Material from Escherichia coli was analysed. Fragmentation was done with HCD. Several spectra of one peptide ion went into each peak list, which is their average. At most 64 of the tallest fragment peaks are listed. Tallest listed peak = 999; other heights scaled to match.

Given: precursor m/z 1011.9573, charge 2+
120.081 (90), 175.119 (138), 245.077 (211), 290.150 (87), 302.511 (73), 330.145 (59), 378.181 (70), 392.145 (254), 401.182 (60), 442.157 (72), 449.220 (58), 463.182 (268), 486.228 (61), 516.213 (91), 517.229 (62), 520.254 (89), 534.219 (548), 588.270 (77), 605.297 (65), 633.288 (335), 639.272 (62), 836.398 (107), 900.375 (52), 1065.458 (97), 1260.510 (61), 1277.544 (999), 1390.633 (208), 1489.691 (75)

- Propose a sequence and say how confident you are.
  DEFAAVIPDNDSTQAAC[Carbamidomethyl]AK
Estimated confidence: 99%

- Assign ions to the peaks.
  m/z 378.181: y3
m/z 449.220: y4
m/z 520.254: y5
m/z 836.398: y8
m/z 1065.458: y10
m/z 1277.544: y12
m/z 639.272: y12++
m/z 1390.633: y13
m/z 1489.691: y14
m/z 245.077: b2
m/z 392.145: b3
m/z 463.182: b4
m/z 534.219: b5
m/z 633.288: b6
m/z 1260.510: y12-NH3
m/z 516.213: b5-H2O
m/z 605.297: a6
m/z 290.150: internal FAA
m/z 442.157: internal PDND
m/z 120.081: immonium F

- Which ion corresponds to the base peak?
  The ion at m/z 1277.544 is y12, corresponding to the last 12 residues (PDNDSTQAACAK), charge 1+.